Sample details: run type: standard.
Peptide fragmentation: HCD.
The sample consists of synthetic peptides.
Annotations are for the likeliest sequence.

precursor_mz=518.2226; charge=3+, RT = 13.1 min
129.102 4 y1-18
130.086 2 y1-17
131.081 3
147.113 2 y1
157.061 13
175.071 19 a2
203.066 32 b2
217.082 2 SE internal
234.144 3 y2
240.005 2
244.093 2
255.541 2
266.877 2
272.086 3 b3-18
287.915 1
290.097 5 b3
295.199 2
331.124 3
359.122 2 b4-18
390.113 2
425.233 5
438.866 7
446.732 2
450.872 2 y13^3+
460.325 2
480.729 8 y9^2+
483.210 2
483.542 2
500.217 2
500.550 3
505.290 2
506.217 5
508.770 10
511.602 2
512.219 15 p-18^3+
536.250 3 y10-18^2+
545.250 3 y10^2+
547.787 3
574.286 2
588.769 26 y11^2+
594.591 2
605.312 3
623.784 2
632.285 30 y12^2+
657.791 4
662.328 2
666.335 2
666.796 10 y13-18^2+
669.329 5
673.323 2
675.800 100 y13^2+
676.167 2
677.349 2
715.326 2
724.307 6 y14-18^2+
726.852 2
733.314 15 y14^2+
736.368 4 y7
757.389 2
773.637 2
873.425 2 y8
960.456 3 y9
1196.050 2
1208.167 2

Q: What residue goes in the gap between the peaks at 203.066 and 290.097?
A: Difference 87.031, in line with serine (S) (residue mass 87.032).

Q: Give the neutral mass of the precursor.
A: A neutral mass of 1551.646 Da follows from (m/z − 1.00728) × 3.

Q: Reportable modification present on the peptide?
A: Yes, carbamidomethylation on C9.

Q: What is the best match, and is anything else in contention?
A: SDSSSESHC(cam)ATGLSK
Reliability: very high